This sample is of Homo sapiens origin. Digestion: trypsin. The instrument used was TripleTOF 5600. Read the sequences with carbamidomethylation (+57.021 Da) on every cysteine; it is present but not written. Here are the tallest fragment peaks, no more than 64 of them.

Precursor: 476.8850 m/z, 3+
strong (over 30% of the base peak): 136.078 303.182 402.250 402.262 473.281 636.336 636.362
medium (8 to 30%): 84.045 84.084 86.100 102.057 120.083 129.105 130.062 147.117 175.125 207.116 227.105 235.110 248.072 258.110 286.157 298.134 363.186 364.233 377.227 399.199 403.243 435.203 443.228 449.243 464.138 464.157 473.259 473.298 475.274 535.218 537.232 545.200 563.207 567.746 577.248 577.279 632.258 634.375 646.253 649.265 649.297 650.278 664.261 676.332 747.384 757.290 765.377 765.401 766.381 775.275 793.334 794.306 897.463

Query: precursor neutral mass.
The m/z less the proton mass (1.00728), all multiplied by 3, is 1427.633 Da.

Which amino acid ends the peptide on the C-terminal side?
R = arginine.

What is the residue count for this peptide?
A total of 12 residues.

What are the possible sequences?
SCTDVTEYAVQR
ID confidence: 0.99

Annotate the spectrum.
84.045 [Imm-E-18], 136.078 [Imm-Y], 248.072 [b2], 303.182 [y2], 402.250 [y3], 464.138 [b4], 473.281 [y4], 535.218 [a5], 545.200 [b5-18], 563.207 [b5], 636.336 [y5], 646.253 [b6-18], 664.261 [b6], 747.384 [y6-18], 765.377 [y6]

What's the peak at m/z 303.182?
The ion observed at m/z 303.182 is y2. It represents the last 2 residues (QR), charge 1+.

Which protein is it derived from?
TRIO and F-actin-binding protein (TRIOBP, Q9H2D6), residues 1841 to 1852.

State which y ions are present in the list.
y2, y3, y4, y5 and y6.

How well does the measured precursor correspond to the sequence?
Since the calculated m/z is 476.8856, the error works out to -1.3 ppm.